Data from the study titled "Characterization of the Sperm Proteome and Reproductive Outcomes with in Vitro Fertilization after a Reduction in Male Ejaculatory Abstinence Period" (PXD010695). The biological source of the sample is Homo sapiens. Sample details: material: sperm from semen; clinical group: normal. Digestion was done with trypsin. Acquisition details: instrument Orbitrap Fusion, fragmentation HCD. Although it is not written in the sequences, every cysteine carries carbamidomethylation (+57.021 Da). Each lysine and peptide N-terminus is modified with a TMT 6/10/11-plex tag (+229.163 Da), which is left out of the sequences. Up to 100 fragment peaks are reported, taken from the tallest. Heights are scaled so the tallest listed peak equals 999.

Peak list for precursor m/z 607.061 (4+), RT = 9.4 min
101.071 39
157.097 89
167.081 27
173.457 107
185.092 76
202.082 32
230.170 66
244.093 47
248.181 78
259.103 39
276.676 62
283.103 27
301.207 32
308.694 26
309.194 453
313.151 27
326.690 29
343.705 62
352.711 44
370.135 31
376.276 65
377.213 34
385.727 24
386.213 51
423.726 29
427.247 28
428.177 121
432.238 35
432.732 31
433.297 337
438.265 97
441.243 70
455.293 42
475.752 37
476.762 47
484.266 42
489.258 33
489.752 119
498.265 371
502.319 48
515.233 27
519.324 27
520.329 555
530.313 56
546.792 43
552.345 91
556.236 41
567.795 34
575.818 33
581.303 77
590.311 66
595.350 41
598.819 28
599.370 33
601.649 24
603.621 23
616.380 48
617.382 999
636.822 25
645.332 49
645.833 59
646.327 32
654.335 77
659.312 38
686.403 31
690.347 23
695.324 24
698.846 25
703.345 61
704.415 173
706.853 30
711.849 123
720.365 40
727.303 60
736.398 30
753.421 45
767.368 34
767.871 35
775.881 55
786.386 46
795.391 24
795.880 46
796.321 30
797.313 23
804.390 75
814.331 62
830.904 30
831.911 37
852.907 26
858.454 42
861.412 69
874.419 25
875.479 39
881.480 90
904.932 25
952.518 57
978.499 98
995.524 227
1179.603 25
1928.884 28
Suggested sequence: AHR[+0.9840]GTQNPSQDQGNSPSGK, high, 90%
Mods: citrullination on R3 | Molecular formula: C93[13C]8H163N31[15N]2O36 | Theoretical neutral mass: 2424.2148 Da | Explained intensity: 77% | Backbone bonds with an ion: 18 of 18 | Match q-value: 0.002 | Protein: Semenogelin-1 (SEMG1, P04279) | Location: 135-153 | Precursor neutral mass: 2424.215 Da | Residues whose order the peaks leave open: none
Peak identities: 376.276 y1, 433.297 y2, 520.329 y3, 617.382 y4, 309.194 y4^2+, 704.415 y5, 352.711 y5^2+, 875.479 y7, 301.207 b1, 438.265 b2, 595.350 b3, 326.690 b4^2+, 753.421 b5, 377.213 b5^2+, 881.480 b6, 441.243 b6^2+, 995.524 b7, 498.265 b7^2+, 546.792 b8^2+, 1179.603 b9, 590.311 b9^2+, 654.335 b10^2+, 711.849 b11^2+, 775.881 b12^2+, 804.390 b13^2+, 861.412 b14^2+, 904.932 b15^2+, 603.621 b15^3+, 502.319 y3-H2O, 599.370 y4-H2O, 686.403 y5-H2O, 343.705 y5-H2O^2+, 858.454 y7-NH3, 706.853 y12-H2O^2+, 736.398 b5-NH3, 432.238 b6-H2O^2+, 432.732 b6-NH3^2+, 978.499 b7-NH3, 489.258 b7-H2O^2+, 489.752 b7-NH3^2+, 581.303 b9-H2O^2+, 645.332 b10-H2O^2+, 767.368 b12-NH3^2+, 795.391 b13-H2O^2+, 795.880 b13-NH3^2+, 157.097 PS-CO internal, 167.081 PS-H2O internal, 185.092 PS internal, 202.082 NS internal, 244.093 QD internal, 259.103 GNS internal, 313.151 PSQ internal, 428.177 PSQD internal, 556.236 PSQDQ internal, 101.071 Imm-Q, 230.170 whole tag, 645.833 b10-H2O^2+ M+1, 767.871 b12-NH3^2+ M+1